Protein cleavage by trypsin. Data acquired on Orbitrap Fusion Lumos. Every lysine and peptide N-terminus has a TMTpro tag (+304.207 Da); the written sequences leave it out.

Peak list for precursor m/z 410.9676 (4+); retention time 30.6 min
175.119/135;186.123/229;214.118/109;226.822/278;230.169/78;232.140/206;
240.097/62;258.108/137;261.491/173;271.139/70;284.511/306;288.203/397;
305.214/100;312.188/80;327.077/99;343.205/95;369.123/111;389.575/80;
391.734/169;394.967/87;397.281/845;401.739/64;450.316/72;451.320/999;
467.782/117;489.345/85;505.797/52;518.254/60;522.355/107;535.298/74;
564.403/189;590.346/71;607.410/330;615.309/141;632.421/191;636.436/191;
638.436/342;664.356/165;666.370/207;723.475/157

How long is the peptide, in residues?
11 amino acid residues.

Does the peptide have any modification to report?
Yes, this peptide has oxidation on M6.

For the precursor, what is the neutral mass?
In daltons, 1639.841, from (m/z − 1.00728) × 4.

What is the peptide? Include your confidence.
SHRPPM(ox)PDDLR, probability 99%

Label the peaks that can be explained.
- y1, 175.119
- b4^3+, 261.491
- y2, 288.203
- tag ion, 305.214
- b3^2+, 343.205
- b4^2+, 391.734
- prec-CH4SO^4+, 394.967
- y4, 518.254
- y5, 615.309

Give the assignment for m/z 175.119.
The ion at m/z 175.119 is y1, corresponding to the last residue (R), charge 1+.

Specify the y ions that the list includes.
y1, y2, y4 and y5.

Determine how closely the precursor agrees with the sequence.
Error in ppm: -0.7 (calculated m/z 410.9679).